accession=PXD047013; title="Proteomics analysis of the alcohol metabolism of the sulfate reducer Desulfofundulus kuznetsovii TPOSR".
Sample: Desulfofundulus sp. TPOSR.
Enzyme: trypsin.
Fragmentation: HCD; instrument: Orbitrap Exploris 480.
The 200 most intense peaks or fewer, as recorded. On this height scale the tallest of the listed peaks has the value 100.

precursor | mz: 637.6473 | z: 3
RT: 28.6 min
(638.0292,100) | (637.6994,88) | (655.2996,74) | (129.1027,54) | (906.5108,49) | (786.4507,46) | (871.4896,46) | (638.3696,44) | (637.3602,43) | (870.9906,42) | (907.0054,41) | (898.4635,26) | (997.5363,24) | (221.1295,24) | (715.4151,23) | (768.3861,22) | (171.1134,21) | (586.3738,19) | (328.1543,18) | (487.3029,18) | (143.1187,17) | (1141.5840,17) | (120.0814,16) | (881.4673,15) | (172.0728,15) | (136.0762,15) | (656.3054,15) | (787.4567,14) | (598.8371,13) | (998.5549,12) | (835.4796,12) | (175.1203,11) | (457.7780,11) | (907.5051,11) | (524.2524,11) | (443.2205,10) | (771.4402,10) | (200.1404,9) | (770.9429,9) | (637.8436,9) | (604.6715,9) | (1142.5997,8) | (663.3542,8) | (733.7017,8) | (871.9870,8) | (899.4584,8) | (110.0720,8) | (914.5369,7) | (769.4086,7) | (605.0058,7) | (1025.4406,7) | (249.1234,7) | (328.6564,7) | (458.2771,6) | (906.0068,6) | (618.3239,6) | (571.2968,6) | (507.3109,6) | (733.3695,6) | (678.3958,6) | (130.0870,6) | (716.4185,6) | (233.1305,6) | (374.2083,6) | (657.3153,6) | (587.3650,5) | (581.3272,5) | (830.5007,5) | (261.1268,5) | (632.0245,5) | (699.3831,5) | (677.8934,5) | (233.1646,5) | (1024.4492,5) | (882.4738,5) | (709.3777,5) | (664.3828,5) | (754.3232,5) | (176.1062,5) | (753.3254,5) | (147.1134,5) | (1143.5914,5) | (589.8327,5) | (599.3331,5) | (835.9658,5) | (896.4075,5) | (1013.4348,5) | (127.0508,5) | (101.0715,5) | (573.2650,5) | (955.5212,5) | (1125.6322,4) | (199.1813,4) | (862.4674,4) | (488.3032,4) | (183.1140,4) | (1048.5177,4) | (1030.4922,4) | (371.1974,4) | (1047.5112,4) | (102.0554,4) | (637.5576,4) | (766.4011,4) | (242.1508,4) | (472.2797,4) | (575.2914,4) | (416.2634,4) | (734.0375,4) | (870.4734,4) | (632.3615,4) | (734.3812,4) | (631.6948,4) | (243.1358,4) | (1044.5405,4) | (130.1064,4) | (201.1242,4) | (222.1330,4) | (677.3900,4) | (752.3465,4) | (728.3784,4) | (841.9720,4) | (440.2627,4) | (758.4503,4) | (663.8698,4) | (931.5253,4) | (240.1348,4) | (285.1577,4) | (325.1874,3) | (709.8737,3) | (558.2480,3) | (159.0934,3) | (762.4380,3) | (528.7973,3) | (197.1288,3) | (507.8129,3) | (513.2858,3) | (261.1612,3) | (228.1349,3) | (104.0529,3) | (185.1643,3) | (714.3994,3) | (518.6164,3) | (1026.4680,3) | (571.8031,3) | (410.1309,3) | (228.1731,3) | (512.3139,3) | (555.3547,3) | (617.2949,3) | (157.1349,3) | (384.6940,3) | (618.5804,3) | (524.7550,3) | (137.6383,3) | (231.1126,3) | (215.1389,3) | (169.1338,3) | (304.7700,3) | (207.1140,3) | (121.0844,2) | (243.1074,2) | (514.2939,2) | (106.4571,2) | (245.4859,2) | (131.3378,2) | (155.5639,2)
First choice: GNLNQAGDPYLLPDMHR (confidence 0.99)
Formula: C82H127N25O26S; Bond coverage: 10 of 16; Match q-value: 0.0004; Protein match: Single-stranded-DNA-specific exonuclease RecJ (SAMN02745219_03269, A0A1M6LXP3); Protein positions: 54-70; Observed mass: 1909.920 Da; Order not fixed by the main ion series: G1-N2, N4-D8, M15-H16
Peaks accounted for: 101.0715: immonium Q, 104.0529: immonium M, 110.0720: immonium H, 136.0762: immonium Y, 172.0728: b2, 175.1203: y1, 285.1577: b3, 328.1543: y5^2+, 328.6564: y5^2+ 13C, 374.2083: internal PYL, 384.6940: y6^2+, 443.2205: y3, 558.2480: y4, 571.2968: y9^2+, 571.8031: y9^2+ 13C, 655.2996: y5, 656.3054: y5 13C, 753.3254: b8-NH3, 768.3861: y6, 881.4673: y7, 882.4738: y7 13C, 1013.4348: b10-NH3, 1044.5405: y8, 1141.5840: y9
Apparently also in the isolation window: VAAEIREEVKAEVAQLR [z=3] - 171.1134: b2, 242.1508: b3, 371.1974: b4, 416.2634: y3, 487.3029: y4, 586.3738: y5, 715.4151: y6, 786.4507: y7, 898.4635: b8, 997.5363: b9, 1125.6322: b10